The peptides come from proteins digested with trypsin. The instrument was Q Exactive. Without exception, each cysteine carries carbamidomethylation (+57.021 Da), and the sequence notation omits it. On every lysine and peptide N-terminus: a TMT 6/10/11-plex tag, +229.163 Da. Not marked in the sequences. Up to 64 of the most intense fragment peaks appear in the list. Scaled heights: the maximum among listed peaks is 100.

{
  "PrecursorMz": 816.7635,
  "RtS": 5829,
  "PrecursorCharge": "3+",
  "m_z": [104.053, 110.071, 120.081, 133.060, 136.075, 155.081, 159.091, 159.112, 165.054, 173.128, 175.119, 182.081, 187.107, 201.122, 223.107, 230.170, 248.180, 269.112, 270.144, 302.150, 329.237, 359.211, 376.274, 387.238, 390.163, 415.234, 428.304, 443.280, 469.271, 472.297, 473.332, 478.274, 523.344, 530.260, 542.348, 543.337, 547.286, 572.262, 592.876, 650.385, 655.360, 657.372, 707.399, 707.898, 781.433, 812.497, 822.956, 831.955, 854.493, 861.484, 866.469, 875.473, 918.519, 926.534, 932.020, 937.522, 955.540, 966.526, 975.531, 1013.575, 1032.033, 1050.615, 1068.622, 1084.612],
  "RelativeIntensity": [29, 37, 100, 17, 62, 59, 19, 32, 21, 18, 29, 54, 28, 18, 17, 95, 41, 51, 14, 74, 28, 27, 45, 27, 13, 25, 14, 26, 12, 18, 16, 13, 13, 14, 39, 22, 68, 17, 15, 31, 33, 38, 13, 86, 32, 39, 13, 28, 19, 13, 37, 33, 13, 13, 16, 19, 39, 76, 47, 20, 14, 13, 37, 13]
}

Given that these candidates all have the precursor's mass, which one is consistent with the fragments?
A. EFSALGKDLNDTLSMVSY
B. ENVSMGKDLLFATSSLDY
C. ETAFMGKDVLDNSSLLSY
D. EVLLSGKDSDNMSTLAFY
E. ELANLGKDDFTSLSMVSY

Best fit: E

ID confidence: 99%
Assigned peaks:
104.053  imm(M)
120.081  imm(F)
136.075  imm(Y)
159.112  int(VS-CO)
173.128  int(SL-CO)
182.081  y1
187.107  int(VS)
201.122  int(SL)
230.170  whole tag
269.112  y2
359.211  b1
472.297  b2
543.337  b3
592.876  b7++
650.385  b8++
657.372  b4
707.898  b9++
781.433  b10++
822.956  b11-H2O++
831.955  b11++
866.469  b12-H2O++
875.473  b12++
932.020  b13++
966.526  b14-H2O++
975.531  b14++